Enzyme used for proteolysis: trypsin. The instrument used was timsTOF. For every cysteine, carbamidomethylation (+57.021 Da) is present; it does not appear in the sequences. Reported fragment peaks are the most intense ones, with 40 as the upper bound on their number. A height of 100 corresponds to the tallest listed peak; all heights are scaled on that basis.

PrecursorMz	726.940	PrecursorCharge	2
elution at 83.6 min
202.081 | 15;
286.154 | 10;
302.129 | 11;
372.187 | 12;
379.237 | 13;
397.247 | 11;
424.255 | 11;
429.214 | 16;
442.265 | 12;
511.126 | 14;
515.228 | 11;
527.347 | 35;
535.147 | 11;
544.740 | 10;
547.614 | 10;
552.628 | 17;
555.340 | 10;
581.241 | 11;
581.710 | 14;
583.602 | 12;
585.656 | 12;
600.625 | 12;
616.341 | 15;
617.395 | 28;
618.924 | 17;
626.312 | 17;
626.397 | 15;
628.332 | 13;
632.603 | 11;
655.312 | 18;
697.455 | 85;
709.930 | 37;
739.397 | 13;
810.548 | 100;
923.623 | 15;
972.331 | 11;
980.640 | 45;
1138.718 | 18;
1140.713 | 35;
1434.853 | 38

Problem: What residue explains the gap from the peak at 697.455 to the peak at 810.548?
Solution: The gap amounts to 113.093; the matching residue is leucine or isoleucine (L/I) at residue mass 113.084.

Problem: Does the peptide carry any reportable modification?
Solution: The answer is no.

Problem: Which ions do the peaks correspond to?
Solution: 527.347 -> y5, 697.455 -> y7, 810.548 -> y8, 923.623 -> y9, 980.640 -> y10, 1138.718 -> y12, 626.397 -> y13(2+), 202.081 -> b2, 372.187 -> b4, 617.395 -> y13-H2O(2+), 626.312 -> b7-NH3, 739.397 -> b8-NH3

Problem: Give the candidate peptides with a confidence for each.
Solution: SNIGTGLLGLPLAVK
Match probability: 99%

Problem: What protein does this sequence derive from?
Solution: Solute carrier family 36 member 1 (SLC36A1, A0AAA9RX48), residues 59 to 73.

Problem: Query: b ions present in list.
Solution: b2 and b4.